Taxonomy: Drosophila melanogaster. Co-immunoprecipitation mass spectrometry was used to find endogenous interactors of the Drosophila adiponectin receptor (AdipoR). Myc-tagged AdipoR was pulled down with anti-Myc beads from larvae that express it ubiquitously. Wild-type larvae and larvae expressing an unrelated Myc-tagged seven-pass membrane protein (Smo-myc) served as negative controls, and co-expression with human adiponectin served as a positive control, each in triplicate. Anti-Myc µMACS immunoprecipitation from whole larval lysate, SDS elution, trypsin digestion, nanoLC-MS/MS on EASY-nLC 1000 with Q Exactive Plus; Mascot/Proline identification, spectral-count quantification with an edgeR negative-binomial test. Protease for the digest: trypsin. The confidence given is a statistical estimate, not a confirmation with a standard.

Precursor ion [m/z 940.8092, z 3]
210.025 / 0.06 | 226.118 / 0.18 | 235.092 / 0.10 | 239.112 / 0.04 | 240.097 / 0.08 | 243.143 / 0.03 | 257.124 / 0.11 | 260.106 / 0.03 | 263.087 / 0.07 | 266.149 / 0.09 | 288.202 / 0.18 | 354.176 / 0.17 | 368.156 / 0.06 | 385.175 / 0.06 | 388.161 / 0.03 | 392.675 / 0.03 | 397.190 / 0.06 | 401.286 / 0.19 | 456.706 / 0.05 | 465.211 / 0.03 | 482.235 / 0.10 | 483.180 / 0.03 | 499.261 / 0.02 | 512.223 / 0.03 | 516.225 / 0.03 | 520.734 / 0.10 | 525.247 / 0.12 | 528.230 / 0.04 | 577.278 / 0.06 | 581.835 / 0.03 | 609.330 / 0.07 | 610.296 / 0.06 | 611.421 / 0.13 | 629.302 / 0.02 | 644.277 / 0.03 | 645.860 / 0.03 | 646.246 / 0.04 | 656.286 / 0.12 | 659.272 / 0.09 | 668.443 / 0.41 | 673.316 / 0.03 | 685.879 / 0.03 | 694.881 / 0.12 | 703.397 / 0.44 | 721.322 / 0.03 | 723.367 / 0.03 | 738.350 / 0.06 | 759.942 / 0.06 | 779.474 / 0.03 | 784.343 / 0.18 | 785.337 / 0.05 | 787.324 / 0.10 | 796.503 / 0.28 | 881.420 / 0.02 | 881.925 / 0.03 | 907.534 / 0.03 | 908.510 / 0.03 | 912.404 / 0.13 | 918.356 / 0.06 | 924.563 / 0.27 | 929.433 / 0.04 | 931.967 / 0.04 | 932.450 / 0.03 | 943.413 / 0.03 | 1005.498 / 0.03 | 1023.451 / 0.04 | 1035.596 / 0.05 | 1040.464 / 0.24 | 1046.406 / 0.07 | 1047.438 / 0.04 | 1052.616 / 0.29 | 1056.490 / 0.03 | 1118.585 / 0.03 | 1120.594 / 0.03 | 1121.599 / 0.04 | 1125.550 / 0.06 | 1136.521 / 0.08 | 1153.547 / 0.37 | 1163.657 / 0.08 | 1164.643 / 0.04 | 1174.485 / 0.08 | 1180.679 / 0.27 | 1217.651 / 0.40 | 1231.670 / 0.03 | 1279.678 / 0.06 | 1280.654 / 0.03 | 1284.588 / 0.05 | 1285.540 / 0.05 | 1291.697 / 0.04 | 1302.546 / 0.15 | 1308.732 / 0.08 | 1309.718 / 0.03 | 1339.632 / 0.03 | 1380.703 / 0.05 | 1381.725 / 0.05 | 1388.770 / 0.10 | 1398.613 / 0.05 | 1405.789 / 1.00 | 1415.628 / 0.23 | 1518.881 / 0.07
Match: MMPPAMQMQQQLPQQQQQGPIIIR
Estimated confidence: 99%
Matched intensity: 64%
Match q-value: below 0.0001
Measured neutral mass: 2819.406 Da
Order not shown by the fragments: P3-A5, M8-Q10, P20-I21, I23-R24
Ion assignments:
internal PQ	226.118
a2	235.092
internal QQ	257.124
internal MQ	260.106
b2	263.087
internal PPA	266.149
y2	288.202
internal PQQ	354.176
internal QMQ	388.161
internal MPPA	397.190
y3	401.286
internal PQQQ	482.235
internal QMQQ	516.225
internal PPAMQ	525.247
b5	528.230
internal PQQQQ	610.296
y5	611.421
internal PPAMQM	656.286
b6	659.272
y6	668.443
y12-NH3 2+	694.881
y12 2+	703.397
internal PQQQQQ	738.350
y13 2+	759.942
y7-NH3	779.474
b7	787.324
y7	796.503
y8-NH3	907.534
y8	924.563
y9-NH3	1035.596
y9	1052.616
y10-NH3	1163.657
b10	1174.485
y10	1180.679
y22 2+	1279.678
y11-NH3	1291.697
b11	1302.546
y11	1308.732
y12-NH3	1388.770
b12-NH3	1398.613
y12	1405.789
b12	1415.628
y13	1518.881